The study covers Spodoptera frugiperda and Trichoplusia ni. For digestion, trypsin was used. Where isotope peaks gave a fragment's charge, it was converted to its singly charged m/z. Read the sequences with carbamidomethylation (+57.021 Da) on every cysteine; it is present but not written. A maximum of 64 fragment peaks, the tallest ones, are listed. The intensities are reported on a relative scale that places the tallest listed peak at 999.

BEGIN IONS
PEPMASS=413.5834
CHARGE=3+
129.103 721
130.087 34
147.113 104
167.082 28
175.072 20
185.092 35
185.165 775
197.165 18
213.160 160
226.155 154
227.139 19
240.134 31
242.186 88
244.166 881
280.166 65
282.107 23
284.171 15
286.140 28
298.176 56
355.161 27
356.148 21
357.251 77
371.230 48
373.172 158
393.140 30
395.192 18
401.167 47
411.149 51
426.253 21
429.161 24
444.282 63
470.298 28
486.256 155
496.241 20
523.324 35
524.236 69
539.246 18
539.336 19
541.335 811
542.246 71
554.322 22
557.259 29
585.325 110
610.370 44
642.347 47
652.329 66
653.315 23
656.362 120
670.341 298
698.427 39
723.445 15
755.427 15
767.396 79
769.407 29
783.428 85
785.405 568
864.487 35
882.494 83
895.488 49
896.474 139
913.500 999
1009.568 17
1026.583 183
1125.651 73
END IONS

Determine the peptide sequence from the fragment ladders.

Precursor m/z 413.5834, charge 3+, neutral mass 1237.728 Da.

Series: y; read from: C-terminus; start: water plus a proton (19.018):
y1 147.113: +128.095 = K
y2 244.166: +97.053 = P
y3 357.251: +113.085 = L/I
y4 444.282: +87.031 = S
y5 541.335: +97.053 = P
y6 656.362: +115.027 = D
y7 785.405: +129.043 = E
y8 913.500: +128.095 = K
y9 1026.583: +113.083 = L/I
y10 1125.651: +99.068 = V
Whole peptide (MH+) minus the last y ion: 113.08 = L/I

b series, read from the N-terminus, beginning at a proton (1.007):
b2 213.160: +212.153 = a gap, perhaps L/I + V
b(n) 882.494: +669.334 = unidentified residues
Mass difference, last b ion to MH+ minus H2O: 338.23 = unidentified residues

IVIKEDPSLPK matches; calculated mass 1237.728 Da. The ladders do not distinguish L from I.

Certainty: almost certain
What each peak is:
129.103	y1-18
130.087	y1-17
147.113	y1
167.082	PS-18 internal
185.092	PS internal
185.165	a2
213.160	b2
226.155	y2-18
227.139	y2-17
242.186	IK internal
244.166	y2
280.166	PSL-18 internal
298.176	PSL internal
355.161	KED-18 internal
357.251	y3
371.230	IKE internal
373.172	KED internal
429.161	EDPS internal
444.282	y4
470.298	VIKE internal
486.256	IKED internal
523.324	y5-18
541.335	y5
554.322	y10-18^2
656.362	y6
767.396	y7-18
785.405	y7
864.487	b8-18
882.494	b8
895.488	y8-18
896.474	y8-17
913.500	y8
1026.583	y9
1125.651	y10